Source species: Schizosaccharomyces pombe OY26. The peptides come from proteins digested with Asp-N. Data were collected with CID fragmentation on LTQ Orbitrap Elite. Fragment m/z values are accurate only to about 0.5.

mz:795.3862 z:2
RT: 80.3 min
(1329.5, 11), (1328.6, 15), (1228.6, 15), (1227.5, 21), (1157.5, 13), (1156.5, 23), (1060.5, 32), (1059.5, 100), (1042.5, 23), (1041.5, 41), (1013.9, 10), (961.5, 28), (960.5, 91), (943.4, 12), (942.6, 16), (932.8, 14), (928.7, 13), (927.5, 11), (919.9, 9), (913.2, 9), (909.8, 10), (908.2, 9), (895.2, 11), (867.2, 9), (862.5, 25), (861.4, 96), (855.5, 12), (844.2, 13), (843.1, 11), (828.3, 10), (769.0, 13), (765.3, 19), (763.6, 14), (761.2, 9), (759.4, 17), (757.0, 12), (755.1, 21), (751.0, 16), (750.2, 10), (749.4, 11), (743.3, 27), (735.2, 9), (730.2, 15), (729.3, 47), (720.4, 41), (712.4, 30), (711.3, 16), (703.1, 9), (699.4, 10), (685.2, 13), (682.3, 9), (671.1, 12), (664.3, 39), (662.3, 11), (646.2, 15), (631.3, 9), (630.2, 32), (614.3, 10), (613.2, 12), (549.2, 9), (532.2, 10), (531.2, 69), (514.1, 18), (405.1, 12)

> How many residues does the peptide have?
Residue count: 15.

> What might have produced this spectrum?
1) DDSNVVVAKIDATEN, probability 0.99

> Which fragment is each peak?
549.2 y5
662.3 y6 +I
861.4 y8 +AK
960.5 y9 +V
1059.5 y10 +V
531.2 b5
630.2 b6 +V
729.3 b7 +V
1041.5 b10 +AKI
1156.5 b11 +D
1227.5 b12 +A
1328.6 b13 +T
514.1 b5-NH3
613.2 b6-NH3
711.3 b7-H2O
532.2 b5 isotope
631.3 b6 isotope
730.2 b7 isotope
862.5 y8 isotope
961.5 y9 isotope
1060.5 y10 isotope
1157.5 b11 isotope
1228.6 b12 isotope
1329.5 b13 isotope

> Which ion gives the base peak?
The peak at m/z 1059.5 comes from y10, that is, the last 10 residues (VVAKIDATEN), charge 1+.

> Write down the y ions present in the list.
y5, y6, y8, y9 and y10.